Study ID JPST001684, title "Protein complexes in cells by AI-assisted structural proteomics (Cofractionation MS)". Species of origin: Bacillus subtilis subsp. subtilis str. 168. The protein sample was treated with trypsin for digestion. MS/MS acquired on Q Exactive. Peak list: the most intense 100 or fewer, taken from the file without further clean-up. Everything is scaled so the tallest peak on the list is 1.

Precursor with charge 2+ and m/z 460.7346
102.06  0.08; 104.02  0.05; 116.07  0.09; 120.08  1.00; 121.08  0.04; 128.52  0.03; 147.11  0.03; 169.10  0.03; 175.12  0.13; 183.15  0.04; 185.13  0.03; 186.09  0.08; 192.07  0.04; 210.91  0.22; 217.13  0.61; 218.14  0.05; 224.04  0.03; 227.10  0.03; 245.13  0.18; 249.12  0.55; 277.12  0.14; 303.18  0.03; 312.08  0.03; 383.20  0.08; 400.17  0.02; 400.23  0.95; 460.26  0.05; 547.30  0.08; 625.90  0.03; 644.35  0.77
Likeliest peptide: FEPFPAGR (99%)
PTMs: none; Mass error: -0.6 ppm; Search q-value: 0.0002; Protein match: Uncharacterized RNA pseudouridine synthase YtzG (ytzG, O32068); Residues: 94-101; Protein's organism: Bacillus subtilis; Order not fixed by the main ion series: F1-E2, A6-G7
Peak labels:
m/z 120.08: immonium F
m/z 400.23: y4
m/z 644.35: y6
m/z 217.13: PF-CO internal
m/z 249.12: a2
m/z 245.13: PF internal
m/z 277.12: b2
m/z 175.12: y1
m/z 547.30: y5
m/z 383.20: y4-NH3
m/z 102.06: immonium E
m/z 218.14: PF-CO internal M+1
m/z 121.08: immonium F M+1
m/z 303.18: y3
m/z 169.10: PA internal
m/z 227.10: EP internal